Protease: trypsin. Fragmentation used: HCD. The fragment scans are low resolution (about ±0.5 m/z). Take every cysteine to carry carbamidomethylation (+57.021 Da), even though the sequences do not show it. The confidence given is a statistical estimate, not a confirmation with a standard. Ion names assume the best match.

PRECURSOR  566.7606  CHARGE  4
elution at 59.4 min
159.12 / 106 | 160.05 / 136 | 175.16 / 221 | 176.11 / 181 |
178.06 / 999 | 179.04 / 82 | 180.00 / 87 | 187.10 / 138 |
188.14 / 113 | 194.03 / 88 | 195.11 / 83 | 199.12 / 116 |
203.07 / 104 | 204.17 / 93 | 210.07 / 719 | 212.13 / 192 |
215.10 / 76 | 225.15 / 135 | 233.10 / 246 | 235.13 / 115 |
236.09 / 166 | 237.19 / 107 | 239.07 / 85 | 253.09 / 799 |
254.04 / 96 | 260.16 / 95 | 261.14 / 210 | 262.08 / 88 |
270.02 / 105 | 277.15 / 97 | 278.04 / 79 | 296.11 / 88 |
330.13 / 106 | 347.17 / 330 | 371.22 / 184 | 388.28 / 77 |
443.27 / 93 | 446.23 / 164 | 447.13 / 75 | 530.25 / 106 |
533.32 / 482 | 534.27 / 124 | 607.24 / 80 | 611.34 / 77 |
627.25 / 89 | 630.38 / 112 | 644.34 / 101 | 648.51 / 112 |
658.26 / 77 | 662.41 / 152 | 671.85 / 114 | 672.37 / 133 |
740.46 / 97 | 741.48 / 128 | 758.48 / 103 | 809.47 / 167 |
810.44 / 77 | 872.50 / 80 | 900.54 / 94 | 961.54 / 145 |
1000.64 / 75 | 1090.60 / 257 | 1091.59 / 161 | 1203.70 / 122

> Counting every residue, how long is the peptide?
Residue count: 20.

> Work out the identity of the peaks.
175.16,y1 +R
347.17,y3 +GD
446.23,y4 +V
533.32,y5 +S
662.41,y6 +E
809.47,y7 +F
253.09,b2 +DH
233.10,b4++ +PD
671.85,b12++
330.13,y3-NH3
644.34,y6-H2O
235.13,b2-H2O
225.15,a2
607.24,b11++ or b16+++
900.54,y16++ or b8
534.27,y5 isotope
810.44,y7 isotope

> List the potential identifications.
DHPDLQGHPTDEIFESVGDR 99%